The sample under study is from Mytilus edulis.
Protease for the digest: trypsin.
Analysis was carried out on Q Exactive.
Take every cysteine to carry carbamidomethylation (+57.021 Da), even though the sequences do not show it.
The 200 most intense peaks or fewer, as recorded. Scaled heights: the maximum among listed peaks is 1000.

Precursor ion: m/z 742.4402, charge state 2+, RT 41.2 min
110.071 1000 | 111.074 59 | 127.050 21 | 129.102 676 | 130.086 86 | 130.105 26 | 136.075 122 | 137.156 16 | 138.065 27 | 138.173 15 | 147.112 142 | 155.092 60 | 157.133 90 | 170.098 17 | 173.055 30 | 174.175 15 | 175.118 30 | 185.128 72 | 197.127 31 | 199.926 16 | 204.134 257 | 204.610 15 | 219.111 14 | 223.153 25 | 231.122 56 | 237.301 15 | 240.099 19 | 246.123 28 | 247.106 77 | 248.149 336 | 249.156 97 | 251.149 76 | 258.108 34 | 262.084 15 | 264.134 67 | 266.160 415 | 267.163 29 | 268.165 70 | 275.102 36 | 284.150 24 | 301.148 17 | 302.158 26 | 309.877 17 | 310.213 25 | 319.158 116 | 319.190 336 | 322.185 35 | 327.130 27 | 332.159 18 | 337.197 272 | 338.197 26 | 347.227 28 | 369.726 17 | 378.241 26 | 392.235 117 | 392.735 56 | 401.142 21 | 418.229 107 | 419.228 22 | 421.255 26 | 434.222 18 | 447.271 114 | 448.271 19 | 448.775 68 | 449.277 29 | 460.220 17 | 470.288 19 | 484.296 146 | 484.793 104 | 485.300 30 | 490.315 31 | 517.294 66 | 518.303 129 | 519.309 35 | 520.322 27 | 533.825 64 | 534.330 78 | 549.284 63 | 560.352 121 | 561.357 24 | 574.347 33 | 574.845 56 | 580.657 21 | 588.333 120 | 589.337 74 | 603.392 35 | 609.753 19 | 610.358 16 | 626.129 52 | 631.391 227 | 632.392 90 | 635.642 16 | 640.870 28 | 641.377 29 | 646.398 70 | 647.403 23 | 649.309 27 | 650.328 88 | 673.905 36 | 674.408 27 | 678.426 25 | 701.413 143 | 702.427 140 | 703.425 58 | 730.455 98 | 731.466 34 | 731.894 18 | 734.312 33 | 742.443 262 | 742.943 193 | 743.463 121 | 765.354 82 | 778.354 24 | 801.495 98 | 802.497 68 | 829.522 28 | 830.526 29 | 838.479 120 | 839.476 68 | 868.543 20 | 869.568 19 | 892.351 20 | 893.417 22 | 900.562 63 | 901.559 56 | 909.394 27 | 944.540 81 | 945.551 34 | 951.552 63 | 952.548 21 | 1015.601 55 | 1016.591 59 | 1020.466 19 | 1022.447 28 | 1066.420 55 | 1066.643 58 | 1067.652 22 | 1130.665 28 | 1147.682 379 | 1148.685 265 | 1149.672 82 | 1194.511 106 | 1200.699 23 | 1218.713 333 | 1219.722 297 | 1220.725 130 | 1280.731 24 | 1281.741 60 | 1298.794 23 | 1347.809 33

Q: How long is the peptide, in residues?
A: It has 14 residues.

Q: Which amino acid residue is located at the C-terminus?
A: Lysine [K].

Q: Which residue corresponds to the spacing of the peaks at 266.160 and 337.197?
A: The step is 71.037; alanine (A) has residue mass 71.037 and matches it.

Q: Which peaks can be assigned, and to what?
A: y1+ (147.112); y2+ (204.134); y3+ (319.158); y4+ (418.229); y5+ (517.294); y6+ (588.333); y7+ (701.413); y8+ (838.479); y9+ (951.552); y11+ (1147.682); y11++ (574.347); y12+ (1218.713); y13++ (673.905); b2+ (266.160); b3+ (337.197); b6+ (646.398); b7++ (392.235); b8++ (448.775); b9++ (484.296); b10+ (1066.643); b10++ (533.825); b12+ (1280.731); b12++ (640.870); y1-H2O+ (129.102); y1-NH3+ (130.086); y3-H2O+ (301.148); y11-NH3+ (1130.665); y12-H2O+ (1200.699); b2-H2O+ (248.149); b3-H2O+ (319.190); b11-NH3++ (574.845); internal IA-CO (157.133); internal DG (173.055); internal IA (185.128); internal PV (197.127); internal IH-CO (223.153); internal IH (251.149); internal APV (268.165); internal PVI (310.213); internal HIA (322.185); internal HIAV (421.255); internal PVIH (447.271); internal PVIHI (560.352); internal PVIHIA (631.391); imm H (110.071); imm H isotope (111.074); y1-H2O+ isotope (130.105); b2+ isotope (267.163); b7++ isotope (392.735); internal PVIH isotope (448.271); b8++ isotope (449.277); b9++ isotope (484.793); b10++ isotope (534.330); internal PVIHI isotope (561.357); y6+ isotope (589.337); internal PVIHIA isotope (632.392); b12++ isotope (641.377); b6+ isotope (647.403); y13++ isotope (674.408); y8+ isotope (839.476); y9+ isotope (952.548); b10+ isotope (1067.652); y11+ isotope (1148.685); y12+ isotope (1219.722); y12+ 2nd isotope (1220.725)

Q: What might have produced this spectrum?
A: HKAPVIHIAVVDGK
Reliability: 99%

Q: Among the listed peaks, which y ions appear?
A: y1, y2, y3, y4, y5, y6, y7, y8, y9, y11, y12 and y13.